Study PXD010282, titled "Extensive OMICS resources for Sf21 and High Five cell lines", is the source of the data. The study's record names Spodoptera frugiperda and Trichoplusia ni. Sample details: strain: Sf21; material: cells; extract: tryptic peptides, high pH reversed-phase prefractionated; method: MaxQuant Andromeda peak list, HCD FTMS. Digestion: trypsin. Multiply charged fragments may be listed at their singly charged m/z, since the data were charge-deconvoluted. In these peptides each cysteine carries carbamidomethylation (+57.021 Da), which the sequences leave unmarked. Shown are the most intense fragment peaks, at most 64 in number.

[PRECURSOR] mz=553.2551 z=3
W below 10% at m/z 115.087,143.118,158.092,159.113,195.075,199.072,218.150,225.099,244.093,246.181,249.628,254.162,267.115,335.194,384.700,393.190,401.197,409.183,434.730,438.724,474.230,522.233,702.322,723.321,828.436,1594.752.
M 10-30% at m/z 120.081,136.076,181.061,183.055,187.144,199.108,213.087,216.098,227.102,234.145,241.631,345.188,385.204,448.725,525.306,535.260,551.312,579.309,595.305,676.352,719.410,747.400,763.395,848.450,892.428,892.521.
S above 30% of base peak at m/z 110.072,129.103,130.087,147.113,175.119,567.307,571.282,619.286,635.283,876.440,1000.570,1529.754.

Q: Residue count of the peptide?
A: It has 14 residues.

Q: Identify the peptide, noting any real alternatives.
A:
  MPRPPPAEM(ox)PESM(ox)R	90%
  M(ox)PRPPPAEM(ox)PESMR	10%

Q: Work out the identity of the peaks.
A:
- 158.09: y1-NH3
- 175.12: y1
- 241.63: b4^2
- 345.19: y3-CH4SO
- 385.20: b3
- 409.18: y3
- 438.72: b8^2
- 474.23: y4-CH4SO
- 551.31: a5
- 571.28: y5-CH4SO
- 579.31: b5
- 635.28: y5
- 747.40: b7
- 848.45: a8
- 876.44: b8

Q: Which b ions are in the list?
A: b3, b4, b5, b7 and b8.

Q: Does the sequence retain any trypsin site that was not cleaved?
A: Zero.

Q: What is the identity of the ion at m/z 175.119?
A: At m/z 175.119 the ion is y1, which denotes the last residue (R), charge 1+.